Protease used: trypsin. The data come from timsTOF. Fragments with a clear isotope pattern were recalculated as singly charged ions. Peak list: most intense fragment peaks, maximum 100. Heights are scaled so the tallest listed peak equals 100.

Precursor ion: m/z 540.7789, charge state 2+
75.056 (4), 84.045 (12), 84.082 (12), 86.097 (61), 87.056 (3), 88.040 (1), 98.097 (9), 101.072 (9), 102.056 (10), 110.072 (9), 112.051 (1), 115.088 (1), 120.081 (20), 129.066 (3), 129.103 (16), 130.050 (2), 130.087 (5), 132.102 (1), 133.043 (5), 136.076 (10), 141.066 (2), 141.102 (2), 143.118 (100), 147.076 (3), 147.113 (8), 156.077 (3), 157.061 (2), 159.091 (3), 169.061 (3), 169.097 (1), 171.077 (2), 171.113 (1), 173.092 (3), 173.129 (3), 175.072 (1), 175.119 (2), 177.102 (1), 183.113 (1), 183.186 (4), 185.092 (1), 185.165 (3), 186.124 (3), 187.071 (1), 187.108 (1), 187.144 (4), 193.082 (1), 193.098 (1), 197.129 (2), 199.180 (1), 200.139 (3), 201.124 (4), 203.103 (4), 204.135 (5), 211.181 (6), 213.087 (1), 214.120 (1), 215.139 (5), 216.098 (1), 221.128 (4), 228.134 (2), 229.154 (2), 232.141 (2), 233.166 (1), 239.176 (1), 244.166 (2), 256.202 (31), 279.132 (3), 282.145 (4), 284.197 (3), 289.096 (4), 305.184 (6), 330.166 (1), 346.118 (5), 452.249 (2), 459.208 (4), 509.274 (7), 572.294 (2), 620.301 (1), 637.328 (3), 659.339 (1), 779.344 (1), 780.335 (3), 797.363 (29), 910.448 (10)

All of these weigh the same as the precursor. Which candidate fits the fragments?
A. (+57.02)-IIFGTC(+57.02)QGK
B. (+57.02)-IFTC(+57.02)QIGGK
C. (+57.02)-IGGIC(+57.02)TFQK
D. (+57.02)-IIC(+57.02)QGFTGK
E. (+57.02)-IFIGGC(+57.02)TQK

Final answer: D, (+57.02)-IIC(+57.02)QGFTGK. b and y ions matched in the spectrum: 6 for A, 4 for B, 4 for C, 11 for D and 3 for E.

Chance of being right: 90%
Peak labels: a1 (143.118), immonium L/I (86.097), a2 (256.202), y7 (797.363), immonium F (120.081), y1-H2O (129.103), immonium Q-NH3 (84.045), immonium K-NH3 (84.082), y8 (910.448), immonium Q (101.072), y1 (147.113), y5 (509.274), y3 (305.184), y1-NH3 (130.087), y2 (204.135), int C(+57.02)QG (346.118), immonium C(cam) (133.043), int C(+57.02)Q (289.096), b2 (284.197), y6 (637.328), y7-NH3 (780.335), y2-H2O (186.124), y4 (452.249), b4 (572.294), y6-NH3 (620.301), b1 (171.113), y2-NH3 (187.108), y7-H2O (779.344)